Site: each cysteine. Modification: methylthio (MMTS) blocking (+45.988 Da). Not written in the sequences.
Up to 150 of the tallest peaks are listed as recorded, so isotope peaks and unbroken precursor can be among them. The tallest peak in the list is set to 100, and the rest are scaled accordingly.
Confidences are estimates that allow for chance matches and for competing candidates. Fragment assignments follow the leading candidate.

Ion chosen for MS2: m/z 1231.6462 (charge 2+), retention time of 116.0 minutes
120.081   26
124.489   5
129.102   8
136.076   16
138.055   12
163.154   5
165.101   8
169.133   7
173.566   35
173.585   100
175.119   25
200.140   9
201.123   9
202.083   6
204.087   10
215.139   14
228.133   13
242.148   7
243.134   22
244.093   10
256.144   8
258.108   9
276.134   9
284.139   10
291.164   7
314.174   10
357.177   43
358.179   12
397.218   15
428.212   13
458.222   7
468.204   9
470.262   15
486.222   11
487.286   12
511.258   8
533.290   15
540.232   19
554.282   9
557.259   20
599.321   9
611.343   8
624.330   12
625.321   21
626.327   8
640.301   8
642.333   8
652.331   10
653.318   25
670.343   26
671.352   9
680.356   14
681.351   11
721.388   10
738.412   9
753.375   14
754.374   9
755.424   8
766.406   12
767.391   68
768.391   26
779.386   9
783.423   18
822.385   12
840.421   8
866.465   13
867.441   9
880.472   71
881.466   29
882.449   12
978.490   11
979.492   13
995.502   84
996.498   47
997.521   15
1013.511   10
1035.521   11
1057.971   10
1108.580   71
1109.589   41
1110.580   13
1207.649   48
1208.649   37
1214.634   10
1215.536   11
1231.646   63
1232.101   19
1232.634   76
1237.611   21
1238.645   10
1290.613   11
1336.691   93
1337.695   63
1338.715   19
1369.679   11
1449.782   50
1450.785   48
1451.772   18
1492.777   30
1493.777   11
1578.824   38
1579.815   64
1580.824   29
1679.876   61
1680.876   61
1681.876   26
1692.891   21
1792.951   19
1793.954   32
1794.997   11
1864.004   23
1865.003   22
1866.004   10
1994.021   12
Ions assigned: 175.119 [y1+ +R], 533.290 [y4+ +NML], 680.356 [y5+ +F], 767.391 [y6+ +S], 880.472 [y7+ +I], 995.502 [y8+ +D], 1108.580 [y9+ +L], 1207.649 [y10+ +V], 1336.691 [y11+ +E], 1449.782 [y12+ +L], 1578.824 [y13+ +E], 1679.876 [y14+ +T], 1792.951 [y15+ +L], 1864.004 [y16+ +A], 243.134 [b2+ +IE], 357.177 [b3+ +N], 470.262 [b4+ +L], 670.343 [b6+ +EA], 783.423 [b7+ +L], 1013.511 [b9+ +TE], 652.331 [b6-H2O+], 653.318 [b6-NH3+], 766.406 [b7-NH3+], 866.465 [b8-H2O+], 867.441 [b8-NH3+], 215.139 [a2+], 1231.646 [precursor++], 200.140 [internal-NL-CO], 201.123 [internal-IS], 228.133 [internal-NL], 244.093 [internal-EN], 314.174 [internal-LEA], 428.212 [internal-NLEA], 486.222 [internal-ENLE], 120.081 [Imm-F], 358.179 [b3+ 13C], 671.352 [b6+ 13C], 768.391 [y6+ 13C], 996.498 [y8+ 13C], 1109.589 [y9+ 13C], 1208.649 [y10+ 13C], 1337.695 [y11+ 13C], 1450.785 [y12+ 13C], 1579.815 [y13+ 13C], 1580.824 [y13+ 13C2], 1680.876 [y14+ 13C], 1681.876 [y14+ 13C2], 1793.954 [y15+ 13C], 1865.003 [y16+ 13C], 1866.004 [y16+ 13C2]
Best hit: IENLEALTELEVLDISFNMLR, confident, 99%
Mods: none; Formula: C109H180N26O36S; Calculated mass: 2461.2774 Da; Precursor mass error: +0.2 ppm; Bonds covered: 17 of 20; Protein match: Protein phosphatase 1 regulatory subunit 7 (Ppp1r7, Q3UM45); Location: 136-156; Residues the ladder does not order: I1-E2, N18-L20

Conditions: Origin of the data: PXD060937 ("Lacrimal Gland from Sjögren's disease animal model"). The sample analysed here came from Mus musculus. Conditions of this sample: material: lacrimal gland; strain: NOR/LtJ (NOD-derived); health: Sjögren's disease model (dry eye); time: 38 weeks of age; extract: urea lysate, S-Trap tryptic digest. The proteins underwent trypsin digestion. Instrument and fragmentation method: Orbitrap Fusion ETD, HCD.